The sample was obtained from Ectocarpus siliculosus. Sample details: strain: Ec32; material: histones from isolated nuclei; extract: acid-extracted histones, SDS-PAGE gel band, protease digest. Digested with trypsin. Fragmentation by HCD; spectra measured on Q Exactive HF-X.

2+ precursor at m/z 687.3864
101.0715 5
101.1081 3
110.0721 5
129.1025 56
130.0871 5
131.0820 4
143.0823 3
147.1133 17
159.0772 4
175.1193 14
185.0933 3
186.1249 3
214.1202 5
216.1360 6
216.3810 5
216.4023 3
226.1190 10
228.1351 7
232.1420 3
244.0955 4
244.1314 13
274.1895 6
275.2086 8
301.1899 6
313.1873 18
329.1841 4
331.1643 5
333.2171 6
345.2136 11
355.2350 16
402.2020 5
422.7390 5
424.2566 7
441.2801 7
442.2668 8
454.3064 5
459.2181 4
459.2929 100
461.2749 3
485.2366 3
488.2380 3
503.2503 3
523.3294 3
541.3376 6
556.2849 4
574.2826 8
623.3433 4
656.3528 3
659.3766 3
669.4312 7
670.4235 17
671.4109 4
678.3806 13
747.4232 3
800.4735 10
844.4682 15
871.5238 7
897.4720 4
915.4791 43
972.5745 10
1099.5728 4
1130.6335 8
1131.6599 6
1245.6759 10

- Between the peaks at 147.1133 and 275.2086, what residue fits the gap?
  The gap amounts to 128.0953; the matching residue is lysine (K) at residue mass 128.0950.

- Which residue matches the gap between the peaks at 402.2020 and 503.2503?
  The spacing of 101.0483 matches threonine (T), whose residue mass is 101.0477.

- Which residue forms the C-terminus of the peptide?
  That is lysine (K).

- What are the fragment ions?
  [(101.11, "a1"), (129.10, "y1-H2O"), (130.09, "y1-NH3"), (131.08, "int(SA-CO)"), (147.11, "y1"), (159.08, "int(SA)"), (185.09, "int(PS)"), (216.14, "a2"), (226.12, "b2-H2O"), (244.13, "b2"), (275.21, "y2"), (313.19, "int(PSK)"), (331.16, "b3"), (345.21, "y3-NH3"), (402.20, "b4"), (441.28, "y4-H2O"), (442.27, "y4-NH3"), (459.29, "y4"), (485.24, "b5-H2O"), (503.25, "b5"), (574.28, "b6"), (623.34, "y12++"), (678.38, "precursor-H2O++"), (800.47, "y7"), (871.52, "y8"), (897.47, "b9-H2O"), (915.48, "b9"), (972.57, "y9"), (1099.57, "b11"), (1130.63, "y11"), (1245.68, "y12")]

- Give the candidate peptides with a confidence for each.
  KDSATAILDPSKK
Assignment confidence: 99%
Other contenders: none

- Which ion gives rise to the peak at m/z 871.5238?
  Ion y8 is the peak at m/z 871.5238: the last 8 residues (AILDPSKK), charge 1+.

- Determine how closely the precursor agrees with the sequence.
  The expected m/z is 687.3854, making the error +1.5 ppm.

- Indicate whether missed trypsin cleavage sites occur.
  It contains 2, located after K1 and K12.

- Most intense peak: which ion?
  Ion y4 is the peak at m/z 459.2929: the last 4 residues (PSKK), charge 1+.